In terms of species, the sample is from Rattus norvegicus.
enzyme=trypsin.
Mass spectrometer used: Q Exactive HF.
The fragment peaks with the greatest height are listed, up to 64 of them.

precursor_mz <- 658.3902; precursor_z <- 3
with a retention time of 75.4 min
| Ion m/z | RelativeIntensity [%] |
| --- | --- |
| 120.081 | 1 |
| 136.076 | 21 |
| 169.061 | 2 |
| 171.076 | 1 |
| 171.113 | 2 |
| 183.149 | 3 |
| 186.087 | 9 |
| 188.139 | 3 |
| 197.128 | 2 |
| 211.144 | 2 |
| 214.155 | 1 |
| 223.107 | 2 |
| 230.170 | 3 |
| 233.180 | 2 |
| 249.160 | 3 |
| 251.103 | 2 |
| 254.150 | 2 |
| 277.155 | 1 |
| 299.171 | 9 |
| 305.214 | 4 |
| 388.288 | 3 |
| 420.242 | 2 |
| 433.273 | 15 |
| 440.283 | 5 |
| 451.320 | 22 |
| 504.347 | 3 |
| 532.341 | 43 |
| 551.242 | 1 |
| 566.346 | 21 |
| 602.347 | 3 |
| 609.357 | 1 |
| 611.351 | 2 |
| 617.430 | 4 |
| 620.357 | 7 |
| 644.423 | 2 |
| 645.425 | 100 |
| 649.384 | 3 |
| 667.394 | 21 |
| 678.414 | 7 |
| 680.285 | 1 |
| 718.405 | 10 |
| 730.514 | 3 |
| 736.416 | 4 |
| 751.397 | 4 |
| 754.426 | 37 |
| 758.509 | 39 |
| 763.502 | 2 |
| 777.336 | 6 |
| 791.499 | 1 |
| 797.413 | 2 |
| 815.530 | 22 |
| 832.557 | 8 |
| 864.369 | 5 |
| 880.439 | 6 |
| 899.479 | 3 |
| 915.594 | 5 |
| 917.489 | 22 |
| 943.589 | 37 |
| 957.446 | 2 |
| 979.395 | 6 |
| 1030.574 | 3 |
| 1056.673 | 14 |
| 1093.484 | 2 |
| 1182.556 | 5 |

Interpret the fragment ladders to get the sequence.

The 3+ precursor at m/z 658.3902 corresponds to a neutral mass of 1972.149 Da.

y ladder from the C-terminus, baseline water + proton = 19.018:
y1 451.320: +432.302 = K(+304.21)
y2 566.346: +115.026 = D
y3 667.394: +101.048 = T
y4 754.426: +87.032 = S
y5 917.489: +163.063 = Y
y6 1030.574: +113.085 = L/I
From the end of the y ladder to the whole peptide (MH+): 942.58 = a gap of unknown composition

Here is the b series, read from the N-terminus and starting from a proton (1.007):
b1 433.273: +432.266 = Q with the terminal +304.21
b2 532.341: +99.068 = V
b3 645.425: +113.084 = L/I
b4 758.509: +113.084 = L/I
b5 815.530: +57.021 = G
b6 943.589: +128.059 = Q
b7 1056.673: +113.084 = L/I

Match = [TMTpro]-QVLIGQLYSTDK[TMTpro], mass (calc.) = 1972.149 Da. The steps do not tell L from I, so the letters chosen there are not shown by the ladders.

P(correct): 99%
Interpreted peaks: imm(Y) = 136.076, int. IG = 171.113, int. GQ = 186.087, int. YS-CO = 223.107, int. LY-CO = 249.160, int. YS = 251.103, int. LY = 277.155, int. IGQ = 299.171, cleaved tag = 305.214, b1 = 433.273, y1 = 451.320, a2 = 504.347, b2 = 532.341, y2 = 566.346, a3 = 617.430, b3 = 645.425, y3-H2O = 649.384, y3 = 667.394, a4 = 730.514, y4-H2O = 736.416, y4 = 754.426, b4 = 758.509, b5 = 815.530, y5-H2O = 899.479, a6 = 915.594, y5 = 917.489, b6 = 943.589, y6 = 1030.574, b7 = 1056.673